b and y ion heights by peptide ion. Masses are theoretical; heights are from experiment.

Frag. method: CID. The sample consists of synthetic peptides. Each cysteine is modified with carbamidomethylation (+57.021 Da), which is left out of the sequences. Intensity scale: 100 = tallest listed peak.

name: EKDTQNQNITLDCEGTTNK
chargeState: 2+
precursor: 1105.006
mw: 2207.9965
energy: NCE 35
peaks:
362.20 <5>(y3+) 373.17 <3>(b3+) 463.25 <6>(y4+) 474.22 <3>(b4+) 520.27 <26>(y5+) 536.26 <3>(b9++)
602.28 <5>(b5+) 626.30 <1>(y11++) 649.32 <8>(y6+) 683.32 <2>(y12++) 716.32 <5>(b6+) 747.35 <3>(y13++)
804.37 <32>(y14++) 809.35 <97>(y7+) 844.38 <5>(b7+) 845.37 <8>(b14++) 868.40 <2>(y15++) 924.37 <79>(y8+)
924.41 <79>(b16++) 958.42 <11>(b8+) 976.44 <4>(y17++) 1031.95 <7>(b18++) 1037.46 <55>(y9+) 1040.48 <8>(y18++)
1071.51 <35>(b9+) 1138.50 <100>(y10+) 1172.55 <7>(b10+) 1251.59 <36>(y11+) 1285.64 <9>(b11+) 1365.63 <29>(y12+)
1400.67 <30>(b12+) 1493.69 <4>(y13+) 1560.70 <1>(b13+) 1607.73 <8>(y14+) 1689.74 <6>(b14+) 1735.79 <2>(y15+)
1836.84 <2>(y16+) 1951.87 <3>(y17+)

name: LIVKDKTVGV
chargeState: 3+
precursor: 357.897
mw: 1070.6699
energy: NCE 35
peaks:
118.09 <2>(y1+) 175.11 <3>(y2+) 227.18 <18>(b2+) 274.18 <1>(y3+) 309.68 <1>(y6++) 326.24 <1>(b3+)
349.23 <2>(b6++) 373.72 <3>(y7++) 375.22 <1>(y4+) 423.26 <100>(y8++) 449.29 <1>(b8++) 454.34 <1>(b4+)
477.80 <7>(b9++) 479.80 <48>(y9++) 503.32 <1>(y5+) 569.37 <1>(b5+) 618.35 <4>(y6+) 746.44 <1>(y7+)

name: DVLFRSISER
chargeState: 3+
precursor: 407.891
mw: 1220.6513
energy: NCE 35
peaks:
175.12 <2>(y1+) 196.10 <1>(y3++) 215.10 <17>(b2+) 252.64 <1>(y4++) 296.16 <1>(y5++) 304.16 <1>(y2+)
316.18 <1>(b5++) 328.19 <4>(b3+) 359.70 <1>(b6++) 374.21 <2>(y6++) 391.19 <8>(y3+) 416.24 <3>(b7++)
447.74 <27>(y7++) 459.76 <1>(b8++) 475.26 <1>(b4+) 504.28 <100>(y4+) 504.29 <100>(y8++) 524.28 <1>(b9++)
553.82 <1>(y9++) 591.31 <1>(y5+) 631.36 <1>(b5+) 718.39 <1>(b6+) 831.47 <1>(b7+)

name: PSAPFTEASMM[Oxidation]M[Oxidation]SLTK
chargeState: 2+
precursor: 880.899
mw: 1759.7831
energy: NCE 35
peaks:
248.16 <1>(y2+) 256.13 <3>(b3+) 353.18 <2>(b4+) 361.24 <4>(y3+) 448.28 <8>(y4+) 500.25 <3>(b5+)
516.23 <3>(y9++) 595.31 <10>(y5+) 601.30 <3>(b6+) 631.28 <2>(y11++) 704.81 <5>(y12++) 730.34 <14>(b7+)
742.35 <5>(y6+) 753.34 <100>(y13++) 788.86 <46>(y14++) 801.38 <13>(b8+) 832.37 <9>(y15++) 873.39 <10>(y7+)
888.41 <2>(b9+) 960.42 <39>(y8+) 1019.45 <1>(b10+) 1031.46 <36>(y9+) 1160.50 <25>(y10+) 1166.49 <6>(b11+)
1261.55 <20>(y11+) 1313.52 <5>(b12+) 1400.55 <1>(b13+) 1408.62 <7>(y12+) 1505.67 <47>(y13+) 1513.64 <5>(b14+)
1576.71 <3>(y14+) 1614.68 <6>(b15+) 1663.74 <1>(y15+)

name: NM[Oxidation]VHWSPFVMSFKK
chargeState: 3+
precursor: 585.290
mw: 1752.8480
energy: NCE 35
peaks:
255.16 <3>(y4++) 262.09 <16>(b2+) 275.21 <5>(y2+) 320.68 <6>(y5++) 361.15 <14>(b3+) 370.21 <22>(y6++)
386.17 <8>(b6++) 422.28 <15>(y3+) 434.69 <20>(b7++) 492.27 <57>(y8++) 498.21 <33>(b4+) 508.23 <34>(b8++)
509.31 <68>(y4+) 535.79 <34>(y9++) 557.76 <96>(b9++) 623.28 <14>(b10++) 628.83 <18>(y10++) 640.35 <100>(y5+)
666.80 <14>(b11++) 684.29 <16>(b5+) 697.36 <61>(y11++) 739.42 <57>(y6+) 740.33 <40>(b12++) 746.89 <55>(y12++)
771.32 <43>(b6+) 804.38 <17>(b13++) 820.41 <31>(y13++) 868.38 <9>(b7+) 886.49 <12>(y7+) 983.54 <17>(y8+)
1015.45 <26>(b8+) 1070.57 <19>(y9+) 1114.51 <11>(b9+) 1245.55 <2>(b10+) 1256.65 <4>(y10+) 1479.65 <3>(b12+)

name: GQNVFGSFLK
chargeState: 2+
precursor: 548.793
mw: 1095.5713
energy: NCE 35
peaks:
186.09 <16>(b2+) 260.20 <3>(y2+) 276.16 <1>(y5++) 300.13 <12>(b3+) 399.20 <38>(b4+) 399.23 <38>(y7++)
407.27 <7>(y3+) 456.25 <2>(y8++) 494.30 <7>(y4+) 520.28 <2>(y9++) 546.27 <1>(b5+) 551.32 <1>(y5+)
603.29 <2>(b6+) 690.32 <2>(b7+) 698.39 <100>(y6+) 797.46 <16>(y7+) 837.39 <1>(b8+) 911.50 <47>(y8+)
950.47 <7>(b9+)

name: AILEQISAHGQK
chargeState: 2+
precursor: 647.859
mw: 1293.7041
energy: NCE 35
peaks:
185.13 <2>(b2+) 275.17 <2>(y2+) 298.21 <6>(b3+) 314.16 <3>(y6++) 332.19 <14>(y3+) 427.26 <9>(b4+)
434.74 <4>(y8++) 469.25 <16>(y4+) 482.27 <2>(b9++) 499.26 <12>(y9++) 540.29 <18>(y5+) 555.80 <100>(y10++)
574.81 <5>(b11++) 612.34 <18>(y11++) 627.32 <65>(y6+) 668.40 <9>(b6+) 740.40 <36>(y7+) 755.43 <5>(b7+)
826.47 <4>(b8+) 868.46 <29>(y8+) 963.53 <17>(b9+) 997.51 <23>(y9+) 1020.55 <4>(b10+) 1110.59 <14>(y10+)
1148.61 <11>(b11+) 1223.67 <1>(y11+)

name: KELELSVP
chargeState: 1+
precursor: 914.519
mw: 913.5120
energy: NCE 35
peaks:
258.14 <1>(b2+) 302.17 <1>(y3+) 371.23 <1>(b3+) 415.26 <1>(y4+) 500.27 <1>(b4+) 544.30 <1>(y5+)
613.36 <4>(b5+) 657.38 <1>(y6+) 700.39 <3>(b6+) 786.42 <1>(y7+) 799.46 <100>(b7+)

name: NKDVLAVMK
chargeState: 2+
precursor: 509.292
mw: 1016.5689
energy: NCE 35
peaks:
147.11 <3>(y1+) 229.12 <1>(b4++) 243.15 <14>(b2+) 278.15 <13>(y2+) 281.18 <1>(y5++) 285.67 <1>(b5++)
321.18 <1>(b6++) 358.17 <13>(b3+) 370.72 <1>(b7++) 377.22 <5>(y3+) 388.22 <1>(y7++) 436.24 <1>(b8++)
448.26 <12>(y4+) 452.27 <30>(y8++) 457.24 <38>(b4+) 561.34 <16>(y5+) 570.32 <5>(b5+) 641.36 <5>(b6+)
660.41 <30>(y6+) 740.43 <12>(b7+) 775.44 <100>(y7+) 871.47 <10>(b8+) 903.53 <3>(y8+)

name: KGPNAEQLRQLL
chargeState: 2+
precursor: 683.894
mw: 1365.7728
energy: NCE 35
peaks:
245.19 <2>(y2+) 283.18 <3>(b3+) 299.15 <1>(b6++) 363.18 <1>(b7++) 373.24 <1>(y3+) 397.22 <2>(b4+)
419.72 <1>(b8++) 450.27 <1>(y7++) 468.26 <4>(b5+) 497.78 <17>(b9++) 529.35 <33>(y4+) 561.80 <22>(b10++)
591.34 <29>(y10++) 597.30 <11>(b6+) 618.35 <100>(b11++) 619.85 <19>(y11++) 642.43 <15>(y5+) 725.36 <4>(b7+)
770.49 <30>(y6+) 838.44 <7>(b8+) 899.53 <31>(y7+) 970.57 <24>(y8+) 994.54 <14>(b9+) 1084.61 <10>(y9+)
1122.60 <1>(b10+) 1181.66 <12>(y10+) 1235.69 <1>(b11+) 1238.69 <53>(y11+)

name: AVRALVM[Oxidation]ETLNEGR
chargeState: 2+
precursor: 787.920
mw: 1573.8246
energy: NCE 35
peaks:
232.14 <34>(y2+) 327.21 <29>(b3+) 361.18 <8>(y3+) 379.22 <2>(b7++) 398.25 <13>(b4+) 475.23 <21>(y4+)
483.22 <12>(y8++) 494.27 <25>(b9++) 511.34 <26>(b5+) 550.81 <3>(b10++) 588.31 <39>(y5+) 589.30 <8>(y10++)
610.40 <30>(b6+) 624.82 <23>(y11++) 672.35 <32>(b12++) 689.36 <100>(y6+) 702.87 <37>(y12++) 752.40 <39>(y13++)
818.40 <17>(y7+) 886.48 <55>(b8+) 965.44 <24>(y8+) 987.53 <19>(b9+) 1064.50 <20>(y9+) 1100.61 <25>(b10+)
1177.59 <13>(y10+) 1214.66 <7>(b11+) 1248.63 <24>(y11+) 1343.70 <74>(b12+) 1400.72 <40>(b13+)

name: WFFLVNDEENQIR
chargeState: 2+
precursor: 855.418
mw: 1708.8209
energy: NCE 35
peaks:
288.20 <6>(y2+) 334.15 <13>(b2+) 416.26 <5>(y3+) 452.21 <1>(y7++) 481.22 <21>(b3+) 509.23 <1>(y8++)
530.30 <16>(y4+) 558.77 <2>(y9++) 594.31 <15>(b4+) 659.35 <16>(y5+) 688.84 <22>(y11++) 693.38 <31>(b5+)
762.38 <3>(y12++) 788.39 <17>(y6+) 807.42 <6>(b6+) 903.42 <21>(y7+) 922.45 <7>(b7+) 1017.46 <100>(y8+)
1051.49 <3>(b8+) 1116.53 <49>(y9+) 1180.53 <4>(b9+) 1229.61 <28>(y10+) 1294.57 <3>(b10+) 1376.68 <22>(y11+)
1422.63 <5>(b11+) 1523.75 <1>(y12+) 1535.72 <8>(b12+)